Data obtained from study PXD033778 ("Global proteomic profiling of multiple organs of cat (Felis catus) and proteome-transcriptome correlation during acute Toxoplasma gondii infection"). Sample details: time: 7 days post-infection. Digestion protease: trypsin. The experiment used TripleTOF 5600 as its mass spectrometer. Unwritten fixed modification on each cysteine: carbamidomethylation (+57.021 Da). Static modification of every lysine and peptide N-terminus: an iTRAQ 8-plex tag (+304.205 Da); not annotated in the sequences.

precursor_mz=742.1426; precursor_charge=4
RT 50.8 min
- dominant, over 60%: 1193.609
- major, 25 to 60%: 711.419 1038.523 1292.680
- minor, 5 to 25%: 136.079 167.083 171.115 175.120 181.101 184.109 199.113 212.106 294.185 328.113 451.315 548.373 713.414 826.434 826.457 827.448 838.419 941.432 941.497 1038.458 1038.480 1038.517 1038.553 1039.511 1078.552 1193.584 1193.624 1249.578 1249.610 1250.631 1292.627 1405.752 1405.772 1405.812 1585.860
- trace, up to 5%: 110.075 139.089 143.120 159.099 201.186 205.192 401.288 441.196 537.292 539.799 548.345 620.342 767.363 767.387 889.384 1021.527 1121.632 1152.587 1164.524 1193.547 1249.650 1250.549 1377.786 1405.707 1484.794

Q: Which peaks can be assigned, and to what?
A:
y1 175.120
y3 401.288
y4 548.345
y5 711.419
y6 826.457
y8 1038.523
y9 1152.587
y10 1249.610
b6²⁺ 539.799
b7 1193.624
b8 1292.680
b9 1405.772
b10-H2O 1484.794
b11-H2O 1585.860
a9 1377.786
int(PDD) 328.113
int(PTLPNP) 620.342

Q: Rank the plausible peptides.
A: FRENVQDVLPTLPNPDDYFLLR
Estimated confidence: 0.99
Not ruled out: none found

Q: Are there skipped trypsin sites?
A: Uncut after R2; total 1.

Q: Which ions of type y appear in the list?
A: y1, y3, y4, y5, y6, y8, y9 and y10.

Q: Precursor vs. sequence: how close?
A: With a calculated m/z of 742.1486, the error comes to -8.1 ppm.

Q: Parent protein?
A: SEC14 like lipid binding 2 (SEC14L2, A0ABI7YGJ0), residues 19 to 40.